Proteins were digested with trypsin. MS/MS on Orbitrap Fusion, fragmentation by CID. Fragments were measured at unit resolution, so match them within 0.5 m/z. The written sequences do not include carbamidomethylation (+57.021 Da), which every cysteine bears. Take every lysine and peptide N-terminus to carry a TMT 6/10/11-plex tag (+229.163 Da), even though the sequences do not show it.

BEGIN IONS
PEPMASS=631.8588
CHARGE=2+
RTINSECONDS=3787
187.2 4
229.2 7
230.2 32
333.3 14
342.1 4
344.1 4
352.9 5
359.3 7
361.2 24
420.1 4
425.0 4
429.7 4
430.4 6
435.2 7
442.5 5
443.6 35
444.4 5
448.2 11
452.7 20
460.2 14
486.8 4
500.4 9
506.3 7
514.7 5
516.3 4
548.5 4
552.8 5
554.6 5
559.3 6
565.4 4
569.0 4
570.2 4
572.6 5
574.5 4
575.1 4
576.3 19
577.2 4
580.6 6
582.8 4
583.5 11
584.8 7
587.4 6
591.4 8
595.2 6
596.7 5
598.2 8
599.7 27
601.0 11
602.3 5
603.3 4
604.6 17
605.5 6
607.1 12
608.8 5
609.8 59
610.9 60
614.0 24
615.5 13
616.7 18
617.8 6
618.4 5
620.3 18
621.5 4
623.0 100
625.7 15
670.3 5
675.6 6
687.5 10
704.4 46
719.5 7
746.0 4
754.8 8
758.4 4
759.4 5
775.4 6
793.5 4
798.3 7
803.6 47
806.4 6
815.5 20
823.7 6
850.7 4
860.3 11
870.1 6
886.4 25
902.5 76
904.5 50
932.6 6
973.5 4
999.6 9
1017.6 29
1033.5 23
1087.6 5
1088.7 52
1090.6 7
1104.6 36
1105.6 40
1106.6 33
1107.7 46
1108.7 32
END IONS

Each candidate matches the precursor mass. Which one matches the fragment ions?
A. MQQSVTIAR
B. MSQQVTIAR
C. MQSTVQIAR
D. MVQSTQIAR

Candidate B, MSQQVTIAR. The matched b and y ions number 11 for A, 16 for B, 10 for C and 10 for D.

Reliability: very strong, 99%
Marked peaks: {"y(2)-17": 229.2, "a(1)": 333.3, "y(3)": 359.3, "b(1)": 361.2, "b(2)": 448.2, "y(4)": 460.2, "b(3)": 576.3, "b(3) isotope": 577.2, "precursor-18^2+": 623.0, "y(6)": 687.5, "b(4)": 704.4, "b(5)": 803.6, "y(7)": 815.5, "b(6)-18": 886.4, "y(8)": 902.5, "b(6)": 904.5, "b(7)-18": 999.6, "b(7)": 1017.6, "b(8)": 1088.7}